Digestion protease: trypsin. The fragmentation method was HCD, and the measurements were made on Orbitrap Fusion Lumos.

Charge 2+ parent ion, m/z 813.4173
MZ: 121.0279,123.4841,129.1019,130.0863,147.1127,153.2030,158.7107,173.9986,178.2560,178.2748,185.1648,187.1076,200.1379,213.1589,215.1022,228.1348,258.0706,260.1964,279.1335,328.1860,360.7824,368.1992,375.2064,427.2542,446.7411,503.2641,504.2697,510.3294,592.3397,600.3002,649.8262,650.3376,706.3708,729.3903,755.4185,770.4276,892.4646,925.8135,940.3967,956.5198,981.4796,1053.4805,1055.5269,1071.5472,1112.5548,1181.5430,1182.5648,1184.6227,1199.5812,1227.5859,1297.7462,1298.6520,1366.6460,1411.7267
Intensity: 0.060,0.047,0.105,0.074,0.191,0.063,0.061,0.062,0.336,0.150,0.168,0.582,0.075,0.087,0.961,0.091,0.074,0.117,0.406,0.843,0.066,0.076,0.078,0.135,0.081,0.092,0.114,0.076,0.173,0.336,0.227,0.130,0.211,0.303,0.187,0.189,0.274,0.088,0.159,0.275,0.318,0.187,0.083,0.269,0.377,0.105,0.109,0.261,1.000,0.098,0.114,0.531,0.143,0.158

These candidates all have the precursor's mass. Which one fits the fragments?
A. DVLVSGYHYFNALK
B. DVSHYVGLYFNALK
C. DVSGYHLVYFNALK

A; DVLVSGYHYFNALK. Matches among the b and y ions: 17 for A, 9 for B and 9 for C.

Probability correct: 99%
Matched peaks: y1 +K 147.1127 | y2 +L 260.1964 | y5 +FNA 592.3397 | y7 +HY 892.4646 | y7(2+) 446.7411 | y8 +Y 1055.5269 | y9 +G 1112.5548 | y10 +S 1199.5812 | y10(2+) 600.3002 | y11 +V 1298.6520 | y11(2+) 649.8262 | y12 +L 1411.7267 | y12(2+) 706.3708 | b2 +DV 215.1022 | b3 +L 328.1860 | b4 +V 427.2542 | b12 1366.6460 | y1-H2O 129.1019 | y1-NH3 130.0863 | y10-NH3 1182.5648 | a2 187.1076 | internal VL-CO 185.1648 | internal VL 213.1589